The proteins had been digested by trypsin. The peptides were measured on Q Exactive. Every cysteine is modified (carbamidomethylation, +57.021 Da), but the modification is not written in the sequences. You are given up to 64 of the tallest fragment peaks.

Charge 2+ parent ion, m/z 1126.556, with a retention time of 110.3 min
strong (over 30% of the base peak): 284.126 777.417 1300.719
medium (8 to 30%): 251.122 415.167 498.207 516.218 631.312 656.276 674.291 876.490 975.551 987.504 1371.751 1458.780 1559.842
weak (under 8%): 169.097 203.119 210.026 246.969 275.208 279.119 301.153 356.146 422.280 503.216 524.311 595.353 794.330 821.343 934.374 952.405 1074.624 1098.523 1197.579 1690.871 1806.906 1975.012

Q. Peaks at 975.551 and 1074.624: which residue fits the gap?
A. Taking the difference yields 99.073, in agreement with valine (V), residue mass 99.068.

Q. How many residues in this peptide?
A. Residues: 20.

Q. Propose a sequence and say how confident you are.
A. {"FMPADMTSAPEVVVPEEFKK": 0.99}

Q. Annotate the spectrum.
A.
* 1300.719 = y11
* 777.417 = y6
* 284.126 = PAD internal
* 1458.780 = y13
* 1559.842 = y14
* 876.490 = y7
* 987.504 = y18^2
* 1371.751 = y12
* 631.312 = PEEFK internal
* 415.167 = MPAD internal
* 251.122 = a2
* 516.218 = PADMT internal
* 975.551 = y8
* 279.119 = b2
* 1074.624 = y9
* 952.405 = b9
* 503.216 = PEEF internal
* 169.097 = PA internal
* 356.146 = PEE internal
* 422.280 = y3
* 794.330 = b7
* 1690.871 = y15
* 934.374 = b9-H2O
* 275.208 = y2
* 524.311 = PEVVV internal

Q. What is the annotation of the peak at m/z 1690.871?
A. Peak m/z 1690.871 -> y15: the last 15 residues (MTSAPEVVVPEEFKK), charge 1+.

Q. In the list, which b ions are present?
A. b2, b7 and b9.

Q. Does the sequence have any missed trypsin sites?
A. Number missed: 1, directly after K19.